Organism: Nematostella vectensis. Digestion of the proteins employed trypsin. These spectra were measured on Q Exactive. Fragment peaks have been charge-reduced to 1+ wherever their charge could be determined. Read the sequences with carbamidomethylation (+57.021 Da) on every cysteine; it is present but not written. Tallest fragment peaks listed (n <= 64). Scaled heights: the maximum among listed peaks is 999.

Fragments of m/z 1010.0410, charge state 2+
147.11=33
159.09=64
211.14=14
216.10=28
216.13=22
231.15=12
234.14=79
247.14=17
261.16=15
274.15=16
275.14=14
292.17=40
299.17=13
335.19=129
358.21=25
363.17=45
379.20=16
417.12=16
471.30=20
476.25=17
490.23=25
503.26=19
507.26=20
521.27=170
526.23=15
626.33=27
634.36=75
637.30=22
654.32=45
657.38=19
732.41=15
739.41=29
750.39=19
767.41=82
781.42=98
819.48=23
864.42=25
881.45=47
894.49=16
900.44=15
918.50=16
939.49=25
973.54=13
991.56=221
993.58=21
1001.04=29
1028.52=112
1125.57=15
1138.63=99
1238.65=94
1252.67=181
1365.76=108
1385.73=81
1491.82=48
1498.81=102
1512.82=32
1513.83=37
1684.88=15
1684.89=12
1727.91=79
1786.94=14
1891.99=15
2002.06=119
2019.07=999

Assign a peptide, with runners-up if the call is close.
  KYSQFINFPIFLWTSK, very high, 99%

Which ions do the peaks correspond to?
147.11 -> y1 +K, 234.14 -> y2 +S, 335.19 -> y3 +T, 521.27 -> y4 +W, 634.36 -> y5 +L, 781.42 -> y6 +F, 991.56 -> y8 +PI, 1138.63 -> y9 +F, 1252.67 -> y10 +N, 1365.76 -> y11 +I, 1512.82 -> y12 +F, 1727.91 -> y14 +SQ, 292.17 -> b2 +KY, 379.20 -> b3 +S, 507.26 -> b4 +Q, 654.32 -> b5 +F, 767.41 -> b6 +I, 881.45 -> b7 +N, 1028.52 -> b8 +F, 1125.57 -> b9 +P, 1238.65 -> b10 +I, 1385.73 -> b11 +F, 1498.81 -> b12 +L, 1684.89 -> b13 +W, 216.13 -> y2-H2O, 503.26 -> y4-H2O, 973.54 -> y8-H2O, 274.15 -> b2-H2O, 275.14 -> b2-NH3, 490.23 -> b4-NH3, 637.30 -> b5-NH3, 864.42 -> b7-NH3, 626.33 -> a5, 739.41 -> a6, 1001.04 -> parent-H2O 2+, 2019.07 -> parent, 211.14 -> int(PI), 216.10 -> int(SQ), 261.16 -> int(FI), 358.21 -> int(FPI), 363.17 -> int(SQF), 471.30 -> int(PIFL), 476.25 -> int(SQFI), 526.23 -> int(YSQF), 657.38 -> int(PIFLW), 159.09 -> W immonium, 1513.83 -> y12 M+1

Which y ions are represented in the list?
y1, y2, y3, y4, y5, y6, y8, y9, y10, y11, y12 and y14.

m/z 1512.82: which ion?
The peak at m/z 1512.82 is the ion y12, which here means the last 12 residues (FINFPIFLWTSK), charge 1+.

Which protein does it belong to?
Histidine kinase/HSP90-like ATPase domain-containing protein (NEMVEDRAFT_v1g181671, A7RT97), residues 272 to 287.

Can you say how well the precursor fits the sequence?
Error in ppm: +0.4 (calculated m/z 1010.0406).